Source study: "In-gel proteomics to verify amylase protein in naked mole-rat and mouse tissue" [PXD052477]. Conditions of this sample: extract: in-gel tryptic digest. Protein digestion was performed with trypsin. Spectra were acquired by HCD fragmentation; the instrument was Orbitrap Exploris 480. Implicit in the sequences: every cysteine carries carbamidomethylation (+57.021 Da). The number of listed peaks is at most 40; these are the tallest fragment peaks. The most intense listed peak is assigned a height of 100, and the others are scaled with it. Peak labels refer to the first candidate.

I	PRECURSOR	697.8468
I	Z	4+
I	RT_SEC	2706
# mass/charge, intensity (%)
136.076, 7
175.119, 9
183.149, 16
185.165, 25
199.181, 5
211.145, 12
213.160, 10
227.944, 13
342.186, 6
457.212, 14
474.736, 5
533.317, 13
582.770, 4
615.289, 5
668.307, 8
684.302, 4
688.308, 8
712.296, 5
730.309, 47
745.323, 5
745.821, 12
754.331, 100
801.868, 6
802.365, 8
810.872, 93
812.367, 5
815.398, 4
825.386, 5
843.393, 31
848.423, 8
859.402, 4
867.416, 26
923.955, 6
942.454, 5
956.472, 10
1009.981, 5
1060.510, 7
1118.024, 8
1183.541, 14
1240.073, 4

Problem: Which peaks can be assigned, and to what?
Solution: 136.076 is imm. Y, 175.119 is y1, 183.149 is int PL-CO, 185.165 is a2, 211.145 is int PL, 213.160 is b2, 342.186 is int PLM, 457.212 is int PLMD, 474.736 is y7++, 533.317 is y4, 582.770 is y9++, 668.307 is y11++, 688.308 is y12-NH3++, 745.323 is y13-H2O++, 745.821 is y13-NH3++, 754.331 is y13++, 801.868 is y14-H2O++, 802.365 is y14-NH3++, 810.872 is y14++, 859.402 is y23+++, 867.416 is y15++, 923.955 is y16++, 942.454 is b9, 1009.981 is y18++, 1060.510 is y19++, 1118.024 is y20++, 1183.541 is y21++, 1240.073 is y22++

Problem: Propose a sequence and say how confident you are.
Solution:
#1 LVPLMDTGDIIIDGGNSEYHDTTRR	99%

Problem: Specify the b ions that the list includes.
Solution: b2 and b9.

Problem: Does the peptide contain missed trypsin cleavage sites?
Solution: missed=1; after R24.

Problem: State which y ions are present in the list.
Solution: y1, y4, y7, y9, y11, y13, y14, y15, y16, y18, y19, y20, y21, y22 and y23.